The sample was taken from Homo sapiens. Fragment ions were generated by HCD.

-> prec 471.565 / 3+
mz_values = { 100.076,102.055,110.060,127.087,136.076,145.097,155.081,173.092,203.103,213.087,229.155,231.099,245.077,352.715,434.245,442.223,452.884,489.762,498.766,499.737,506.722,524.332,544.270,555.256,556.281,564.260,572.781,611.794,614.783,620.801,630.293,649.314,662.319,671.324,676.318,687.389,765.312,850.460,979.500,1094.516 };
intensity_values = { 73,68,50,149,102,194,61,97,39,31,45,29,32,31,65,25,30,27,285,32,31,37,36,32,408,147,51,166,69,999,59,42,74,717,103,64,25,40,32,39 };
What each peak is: 229.16 -> y2, 352.72 -> y5^2, 434.25 -> y6^2, 498.77 -> y7^2, 556.28 -> y8^2, 620.80 -> y9^2, 671.32 -> y10^2, 173.09 -> b2, 524.33 -> y4-17, 687.39 -> y5-17, 850.46 -> y6-17, 979.50 -> y7-17, 489.76 -> y7-18^2, 611.79 -> y9-18^2, 662.32 -> y10-18^2, 155.08 -> b2-18, 145.10 -> a2, 203.10 -> int. TE-28, 213.09 -> int. TE-18, 231.10 -> int. TE, 245.08 -> int. ED, 102.06 -> imm(E), 136.08 -> imm(Y)
Top candidate: ATEDEYYRRPL, 0.99
Mods: none
Molecular formula: C62H93N17O21
Share of listed intensity explained: 79%
Measured neutral mass: 1411.673 Da